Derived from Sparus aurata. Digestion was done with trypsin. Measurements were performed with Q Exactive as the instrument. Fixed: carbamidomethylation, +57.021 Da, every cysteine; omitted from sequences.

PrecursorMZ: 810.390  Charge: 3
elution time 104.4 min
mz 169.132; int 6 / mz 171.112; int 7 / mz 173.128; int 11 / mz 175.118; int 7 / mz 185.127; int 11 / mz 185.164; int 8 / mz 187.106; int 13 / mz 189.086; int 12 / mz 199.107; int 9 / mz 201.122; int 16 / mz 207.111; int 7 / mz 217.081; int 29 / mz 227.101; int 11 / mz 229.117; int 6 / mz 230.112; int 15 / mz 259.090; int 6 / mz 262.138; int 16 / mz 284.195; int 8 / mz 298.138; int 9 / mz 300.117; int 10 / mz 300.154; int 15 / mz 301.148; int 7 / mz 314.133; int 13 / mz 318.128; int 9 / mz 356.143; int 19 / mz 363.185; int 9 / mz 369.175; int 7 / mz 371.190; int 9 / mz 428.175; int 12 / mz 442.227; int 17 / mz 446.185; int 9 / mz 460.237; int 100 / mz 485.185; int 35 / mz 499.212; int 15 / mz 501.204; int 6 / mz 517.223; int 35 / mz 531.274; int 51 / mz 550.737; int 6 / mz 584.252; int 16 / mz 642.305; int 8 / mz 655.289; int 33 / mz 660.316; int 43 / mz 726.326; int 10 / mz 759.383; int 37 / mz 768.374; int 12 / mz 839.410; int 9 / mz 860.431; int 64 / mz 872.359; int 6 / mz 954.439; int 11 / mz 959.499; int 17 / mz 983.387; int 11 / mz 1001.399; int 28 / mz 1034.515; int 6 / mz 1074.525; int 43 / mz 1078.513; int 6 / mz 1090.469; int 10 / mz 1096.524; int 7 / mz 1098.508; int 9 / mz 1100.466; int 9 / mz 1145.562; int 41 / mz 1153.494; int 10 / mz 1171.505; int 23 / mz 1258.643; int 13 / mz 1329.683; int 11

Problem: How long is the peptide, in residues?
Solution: The peptide has 23 residues.

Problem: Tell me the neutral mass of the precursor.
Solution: (m/z − 1.00728) × 3 = 2428.148 Da.

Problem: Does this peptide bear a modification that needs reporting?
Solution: Nope.

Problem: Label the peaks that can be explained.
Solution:
m/z 262.138: y2 +DK
m/z 363.185: y3 +T
m/z 460.237: y4 +P
m/z 531.274: y5 +A
m/z 660.316: y6 +E
m/z 759.383: y7 +V
m/z 860.431: y8 +T
m/z 959.499: y9 +V
m/z 1074.525: y10 +D
m/z 1145.562: y11 +A
m/z 1258.643: y12 +I
m/z 1329.683: y13 +A
m/z 217.081: b2 +SE
m/z 318.128: b3 +T
m/z 446.185: b4 +Q
m/z 517.223: b5 +A
m/z 872.359: b8 +PEE
m/z 1001.399: b9 +E
m/z 1100.466: b10 +V
m/z 1171.505: b11 +A
m/z 442.227: y4-H2O
m/z 642.305: y6-H2O
m/z 371.190: y7-H2O(2+)
m/z 300.117: b3-H2O
m/z 428.175: b4-H2O
m/z 499.212: b5-H2O
m/z 983.387: b9-H2O
m/z 1153.494: b11-H2O
m/z 189.086: a2
m/z 171.112: VA internal
m/z 173.128: VT-CO internal
m/z 185.127: AI internal
m/z 199.107: PT internal
m/z 201.122: VT internal
m/z 227.101: PE internal
m/z 229.117: EV internal
m/z 230.112: TQ internal
m/z 259.090: EE internal
m/z 284.195: VAI internal
m/z 298.138: APE internal
m/z 300.154: EVA internal
m/z 301.148: TQA internal
m/z 314.133: PTD internal
m/z 356.143: PEE internal
m/z 485.185: PEEE internal
m/z 584.252: PEEEV internal
m/z 655.289: PEEEVA internal

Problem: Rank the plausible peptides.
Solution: SETQAPEEEVAIADVTVEAPTDK (99%)

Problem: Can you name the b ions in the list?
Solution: b2, b3, b4, b5, b8, b9, b10 and b11.

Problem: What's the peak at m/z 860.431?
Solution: mz=860.431; ion=y8; description=the last 8 residues (TVEAPTDK), charge 1+

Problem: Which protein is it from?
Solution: Sorting nexin-1 (SNX1, A0A671VPE9), residues 155 to 177.

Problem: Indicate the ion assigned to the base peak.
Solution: Assignment for m/z 460.237: y4, i.e. the last 4 residues (PTDK), charge 1+.